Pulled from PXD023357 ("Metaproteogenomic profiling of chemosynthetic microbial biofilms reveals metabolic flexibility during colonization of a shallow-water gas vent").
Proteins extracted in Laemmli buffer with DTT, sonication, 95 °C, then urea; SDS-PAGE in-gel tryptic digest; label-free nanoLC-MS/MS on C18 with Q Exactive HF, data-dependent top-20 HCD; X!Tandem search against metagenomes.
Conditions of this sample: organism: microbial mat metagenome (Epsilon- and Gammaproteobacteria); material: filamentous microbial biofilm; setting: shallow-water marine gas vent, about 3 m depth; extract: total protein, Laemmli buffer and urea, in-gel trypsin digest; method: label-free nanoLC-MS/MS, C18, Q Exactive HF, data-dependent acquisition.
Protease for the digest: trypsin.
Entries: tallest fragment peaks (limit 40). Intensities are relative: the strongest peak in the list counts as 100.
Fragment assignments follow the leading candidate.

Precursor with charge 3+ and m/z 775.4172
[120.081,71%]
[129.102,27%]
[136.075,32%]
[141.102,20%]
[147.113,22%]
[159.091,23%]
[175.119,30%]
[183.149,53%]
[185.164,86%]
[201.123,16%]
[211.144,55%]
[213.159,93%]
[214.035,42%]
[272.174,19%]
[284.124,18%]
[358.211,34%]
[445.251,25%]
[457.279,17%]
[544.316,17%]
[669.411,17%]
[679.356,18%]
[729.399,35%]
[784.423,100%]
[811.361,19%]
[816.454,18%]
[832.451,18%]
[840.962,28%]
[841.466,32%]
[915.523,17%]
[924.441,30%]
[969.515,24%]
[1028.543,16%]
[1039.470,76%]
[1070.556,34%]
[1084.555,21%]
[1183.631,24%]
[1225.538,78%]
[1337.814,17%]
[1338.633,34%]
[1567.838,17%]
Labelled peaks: y1 +R = 175.119 | y7 = 816.454 | y8 +V = 915.523 | y12 = 1337.814 | y12++ = 669.411 | immonium F = 120.081
Ranking:
1) M(+15.99)PAFFETFPVILVDKDGIIR: 0.35
Measured neutral mass: 2323.230 Da